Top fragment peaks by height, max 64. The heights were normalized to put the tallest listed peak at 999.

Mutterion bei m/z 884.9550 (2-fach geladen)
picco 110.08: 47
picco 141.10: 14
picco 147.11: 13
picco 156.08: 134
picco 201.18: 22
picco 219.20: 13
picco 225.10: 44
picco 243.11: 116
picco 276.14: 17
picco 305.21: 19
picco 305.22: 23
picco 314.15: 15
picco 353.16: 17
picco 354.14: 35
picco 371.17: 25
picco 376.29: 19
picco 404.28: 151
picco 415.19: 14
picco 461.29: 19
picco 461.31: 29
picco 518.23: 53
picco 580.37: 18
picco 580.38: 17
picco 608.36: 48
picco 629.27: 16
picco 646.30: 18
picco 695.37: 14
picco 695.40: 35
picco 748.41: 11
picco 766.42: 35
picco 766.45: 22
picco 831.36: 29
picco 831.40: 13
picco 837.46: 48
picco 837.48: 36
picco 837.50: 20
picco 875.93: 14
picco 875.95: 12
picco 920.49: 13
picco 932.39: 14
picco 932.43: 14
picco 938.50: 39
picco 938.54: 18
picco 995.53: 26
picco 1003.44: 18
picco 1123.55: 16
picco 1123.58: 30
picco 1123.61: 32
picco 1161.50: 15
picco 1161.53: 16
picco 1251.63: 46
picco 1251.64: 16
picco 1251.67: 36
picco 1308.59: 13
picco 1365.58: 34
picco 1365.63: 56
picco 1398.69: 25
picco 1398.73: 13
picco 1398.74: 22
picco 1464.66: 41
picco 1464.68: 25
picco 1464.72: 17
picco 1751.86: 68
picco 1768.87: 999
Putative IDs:
#1 (+304.21)-VGFSAATGQQFQSH | very strong
Modifications: an iTRAQ 8-plex tag on the N-terminus
Elemental formula: C71[13C]7H117N22[15N]O24
Calculated monoisotopic mass: 1767.8847 Da
Matched intensity: 31%
Backbone bonds with an ion: 12 of 13
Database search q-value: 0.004
Residues whose order the peaks leave open: S13-H14
Assignments:
picco 110.08: 47 (unknown)
picco 141.10: 14 (unknown)
picco 147.11: 13 (unknown)
picco 156.08: 134 (unknown)
picco 201.18: 22 (unknown)
picco 219.20: 13 (unknown)
picco 225.10: 44 (y2-H2O)
picco 243.11: 116 (y2)
picco 276.14: 17 (unknown)
picco 305.21: 19 (unknown)
picco 305.22: 23 (unknown)
picco 314.15: 15 (GQQ internal)
picco 353.16: 17 (y3-H2O)
picco 354.14: 35 (y3-NH3)
picco 371.17: 25 (y3)
picco 376.29: 19 (a1)
picco 404.28: 151 (b1)
picco 415.19: 14 (TGQQ internal)
picco 461.29: 19 (unknown)
picco 461.31: 29 (b2)
picco 518.23: 53 (y4)
picco 580.37: 18 (unknown)
picco 580.38: 17 (a3)
picco 608.36: 48 (unknown)
picco 629.27: 16 (y5-NH3)
picco 646.30: 18 (y5)
picco 695.37: 14 (unknown)
picco 695.40: 35 (b4)
picco 748.41: 11 (unknown)
picco 766.42: 35 (unknown)
picco 766.45: 22 (b5)
picco 831.36: 29 (unknown)
picco 831.40: 13 (unknown)
picco 837.46: 48 (unknown)
picco 837.48: 36 (b6)
picco 837.50: 20 (unknown)
picco 875.93: 14 (unknown)
picco 875.95: 12 (prec-H2O 2+)
picco 920.49: 13 (unknown)
picco 932.39: 14 (unknown)
picco 932.43: 14 (y8)
picco 938.50: 39 (unknown)
picco 938.54: 18 (b7)
picco 995.53: 26 (b8)
picco 1003.44: 18 (y9)
picco 1123.55: 16 (unknown)
picco 1123.58: 30 (unknown)
picco 1123.61: 32 (b9)
picco 1161.50: 15 (unknown)
picco 1161.53: 16 (y11)
picco 1251.63: 46 (unknown)
picco 1251.64: 16 (unknown)
picco 1251.67: 36 (b10)
picco 1308.59: 13 (y12)
picco 1365.58: 34 (unknown)
picco 1365.63: 56 (y13)
picco 1398.69: 25 (unknown)
picco 1398.73: 13 (b11)
picco 1398.74: 22 (unknown)
picco 1464.66: 41 (unknown)
picco 1464.68: 25 (unknown)
picco 1464.72: 17 (unknown)
picco 1751.86: 68 (unknown)
picco 1768.87: 999 (unknown)

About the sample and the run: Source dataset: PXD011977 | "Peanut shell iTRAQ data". The sample was obtained from Arachis hypogaea. Conditions of this sample: run type: fraction series; material: shell; extract: high-pH reversed-phase peptide fraction; itraq channels: mixed treatment conditions. Protease for the digest: trypsin. Recorded on TripleTOF 5600.